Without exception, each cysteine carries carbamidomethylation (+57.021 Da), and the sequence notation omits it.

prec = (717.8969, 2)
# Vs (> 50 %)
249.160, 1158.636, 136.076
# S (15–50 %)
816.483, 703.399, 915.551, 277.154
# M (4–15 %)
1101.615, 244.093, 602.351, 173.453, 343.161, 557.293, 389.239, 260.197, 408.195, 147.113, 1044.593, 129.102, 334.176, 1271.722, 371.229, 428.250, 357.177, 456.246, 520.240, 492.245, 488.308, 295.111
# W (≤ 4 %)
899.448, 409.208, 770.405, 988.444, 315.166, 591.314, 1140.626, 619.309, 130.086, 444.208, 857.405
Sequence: YLGGEVLTNVEIK - firm, 99%
Mods: none | Formula: C65H107N15O21 | Precursor mass error: +1.8 ppm | Cleavages seen: 12 of 12 | Protein: Elongation factor G (fusA, A0AA86AJA1) | Location: 231-243 | Observed mass: 1433.779 Da
Peaks accounted for: y1-H2O = 129.102, y1-NH3 = 130.086, Y immonium = 136.076, y1 = 147.113, internal GGE = 244.093, a2 = 249.160, y2 = 260.197, b2 = 277.154, internal TNV = 315.166, b3 = 334.176, internal NVE = 343.161, internal LGGE = 357.177, y3-H2O = 371.229, y3 = 389.239, internal VLTN = 428.250, internal TNVE = 444.208, internal NVEI = 456.246, y4 = 488.308, a5 = 492.245, b5 = 520.240, a6 = 591.314, y5 = 602.351, b6 = 619.309, y6 = 703.399, y7 = 816.483, y8 = 915.551, y9 = 1044.593, y10 = 1101.615, y11-H2O = 1140.626, y11 = 1158.636, y12 = 1271.722

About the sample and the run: Species listed for the study: Sulfurospirillum multivorans and Sulfurospirillum cavolei NBRC 109482. Sample conditions: material: cells; extract: crude extract, short SDS gel cleanup. Cleavage enzyme: trypsin. Recorded with HCD fragmentation (instrument: Orbitrap Fusion).